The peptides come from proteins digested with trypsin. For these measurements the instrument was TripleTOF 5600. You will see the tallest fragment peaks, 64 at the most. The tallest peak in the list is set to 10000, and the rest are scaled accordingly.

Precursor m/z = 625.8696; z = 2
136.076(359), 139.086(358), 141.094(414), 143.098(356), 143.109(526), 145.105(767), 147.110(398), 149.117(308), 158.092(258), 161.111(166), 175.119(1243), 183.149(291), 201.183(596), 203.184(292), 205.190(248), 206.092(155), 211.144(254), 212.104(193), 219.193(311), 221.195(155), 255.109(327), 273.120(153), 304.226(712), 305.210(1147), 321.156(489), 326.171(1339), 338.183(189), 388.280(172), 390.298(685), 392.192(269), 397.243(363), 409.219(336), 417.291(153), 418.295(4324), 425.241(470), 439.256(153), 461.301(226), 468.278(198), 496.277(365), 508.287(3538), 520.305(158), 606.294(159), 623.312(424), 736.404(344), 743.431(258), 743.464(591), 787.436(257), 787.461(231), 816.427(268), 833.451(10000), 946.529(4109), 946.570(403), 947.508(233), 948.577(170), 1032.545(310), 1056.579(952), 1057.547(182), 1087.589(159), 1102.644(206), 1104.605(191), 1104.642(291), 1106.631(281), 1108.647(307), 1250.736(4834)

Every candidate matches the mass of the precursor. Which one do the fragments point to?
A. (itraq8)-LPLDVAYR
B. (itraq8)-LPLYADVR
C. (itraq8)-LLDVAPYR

Candidate A, (itraq8)-LPLDVAYR. The counts of b and y ions that match are 9 for A, 5 for B and 4 for C.

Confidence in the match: 99%
Explained peaks:
| m/z | ion |
|---|---|
| 175.119 | y1 |
| 338.183 | y2 |
| 409.219 | y3 |
| 508.287 | y4 |
| 623.312 | y5 |
| 736.404 | y6 |
| 833.451 | y7 |
| 418.295 | b1 |
| 743.464 | b4 |
| 158.092 | y1-NH3 |
| 321.156 | y2-NH3 |
| 392.192 | y3-NH3 |
| 606.294 | y5-NH3 |
| 816.427 | y7-NH3 |
| 390.298 | a1 |
| 1250.736 | parent |
| 183.149 | int(PL-CO) |
| 211.144 | int(PL) |
| 326.171 | int(PLD) |
| 425.241 | int(PLDV) |
| 496.277 | int(PLDVA) |
| 136.076 | immonium Y |
| 305.210 | tag ion |